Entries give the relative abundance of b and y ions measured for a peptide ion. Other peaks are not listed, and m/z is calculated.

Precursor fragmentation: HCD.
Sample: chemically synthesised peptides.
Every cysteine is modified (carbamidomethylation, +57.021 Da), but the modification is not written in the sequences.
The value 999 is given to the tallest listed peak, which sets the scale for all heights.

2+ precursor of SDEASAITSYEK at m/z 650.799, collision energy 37
147.1128 ... 148 <y1+>
203.0663 ... 999 <b2+>
276.1554 ... 200 <y2+>
332.1089 ... 434 <b3+>
403.1460 ... 77 <b4+>
406.2134 ... 17 <y7++>
439.2187 ... 297 <y3+>
490.1780 ... 18 <b5+>
526.2507 ... 397 <y4+>
561.2151 ... 16 <b6+>
627.2985 ... 607 <y5+>
674.2991 ... 6 <b7+>
740.3825 ... 274 <y6+>
811.4196 ... 214 <y7+>
898.4517 ... 367 <y8+>
969.4888 ... 188 <y9+>
1098.5314 ... 46 <y10+>

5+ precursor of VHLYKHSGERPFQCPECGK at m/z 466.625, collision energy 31
147.1128 ... 305 <y1+>
204.1343 ... 254 <y2+>
237.1346 ... 804 <b2+>
295.6338 ... 280 <y5++>
350.2187 ... 194 <b3+>
364.1649 ... 999 <y3+>
389.7216 ... 70 <b6++>
403.2159 ... 58 <b10+++>
435.5668 ... 70 <b11+++>
484.5896 ... 458 <b12+++>
493.2075 ... 244 <y4+>
527.2758 ... 898 <b13+++>
580.6193 ... 166 <b14+++>
590.2603 ... 646 <y5+>
726.3807 ... 123 <b12++>
790.4100 ... 179 <b13++>

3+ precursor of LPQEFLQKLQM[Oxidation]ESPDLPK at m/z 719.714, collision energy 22
147.1128 ... 64 <y1+>
211.1441 ... 326 <b2+>
244.1656 ... 479 <y2+>
339.2027 ... 100 <b3+>
357.2496 ... 373 <y3+>
468.2453 ... 213 <b4+>
530.7526 ... 80 <y9++>
549.3213 ... 68 <b9++>
569.3293 ... 51 <y5+>
587.2946 ... 86 <y10++>
613.3506 ... 207 <b10++>
615.3137 ... 81 <b5+>
651.3421 ... 235 <y11++>
656.3614 ... 162 <y6+>
686.8683 ... 70 <b11++>
715.3714 ... 457 <y12++>
728.3978 ... 222 <b6+>
751.3896 ... 86 <b12++>
771.9135 ... 507 <y13++>
785.4039 ... 85 <y7+>
794.9056 ... 83 <b13++>
845.4476 ... 574 <y14++>
856.4564 ... 65 <b7+>
900.9455 ... 634 <b15++>
909.9689 ... 774 <y15++>
932.4393 ... 240 <y8+>
957.4875 ... 566 <b16++>
973.9982 ... 999 <y16++>
1022.5246 ... 77 <y17++>
1060.4979 ... 60 <y9+>

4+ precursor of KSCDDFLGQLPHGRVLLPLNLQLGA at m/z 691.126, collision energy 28
147.0764 ... 227 <y2+>
260.1605 ... 147 <y3+>
388.2191 ... 18 <y4+>
462.2000 ... 12 <b8++>
491.1919 ... 11 <b4+>
606.2188 ... 25 <b5+>
608.6456 ... 14 <b16+++>
646.3403 ... 129 <b17+++>
678.6912 ... 50 <b18+++>
699.8271 ... 15 <b12++>
716.3859 ... 186 <b19+++>
753.2872 ... 43 <b6+>
754.4001 ... 999 <b20+++>
792.0948 ... 424 <b21+++>
834.7811 ... 546 <b22+++>
855.9227 ... 15 <b15++>
872.4757 ... 62 <b23+++>
891.4829 ... 15 <b24+++>
912.4647 ... 37 <b16++>
923.3928 ... 12 <b8+>
969.0067 ... 254 <b17++>
1051.4513 ... 20 <b9+>
1074.0752 ... 70 <b19++>
1131.0966 ... 164 <b20++>
1164.5354 ... 17 <b10+>
1187.6387 ... 77 <b21++>

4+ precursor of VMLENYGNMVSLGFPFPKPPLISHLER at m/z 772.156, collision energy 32
175.1190 ... 245 <y1+>
231.1162 ... 620 <b2+>
304.1616 ... 28 <y2+>
321.1719 ... 33 <y5++>
344.2002 ... 168 <b3+>
417.2456 ... 33 <y3+>
429.5908 ... 49 <y11+++>
473.2428 ... 78 <b4+>
482.7823 ... 67 <y8++>
510.9646 ... 199 <y13+++>
531.3087 ... 999 <y9++>
554.3045 ... 62 <y4+>
559.9874 ... 37 <y14+++>
587.2858 ... 70 <b5+>
595.3562 ... 52 <y10++>
641.3365 ... 194 <y5+>
643.8826 ... 520 <y11++>
645.6999 ... 32 <y17+++>
717.4168 ... 138 <y12++>
750.3491 ... 118 <b6+>
754.4206 ... 82 <y6+>
760.4172 ... 35 <y20+++>
765.9432 ... 930 <y13++>
807.3705 ... 37 <b7+>
839.4774 ... 176 <y14++>
867.9882 ... 643 <y15++>
921.4135 ... 181 <b8+>
924.5302 ... 229 <y16++>
952.5020 ... 52 <y25+++>
964.5574 ... 114 <y8+>
968.0462 ... 899 <y17++>
1017.5804 ... 298 <y18++>
1052.4540 ... 166 <b9+>
1061.6102 ... 637 <y9+>
1083.1006 ... 81 <y19++>
1168.6328 ... 136 <y21++>
1189.7052 ... 44 <y10+>
1286.7579 ... 227 <y11+>
1530.8792 ... 65 <y13+>

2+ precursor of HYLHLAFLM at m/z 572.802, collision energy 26
150.0583 ... 256 <y1+>
263.1424 ... 213 <y2+>
276.1399 ... 23 <b4++>
301.1295 ... 29 <b2+>
332.6819 ... 93 <b5++>
368.2005 ... 502 <b6++>
441.7347 ... 999 <b7++>
498.2767 ... 409 <b8++>
551.2725 ... 60 <b4+>
664.3566 ... 77 <b5+>
735.3937 ... 212 <b6+>
844.4750 ... 30 <y7+>
882.4621 ... 302 <b7+>
995.5461 ... 74 <b8+>
1007.5383 ... 47 <y8+>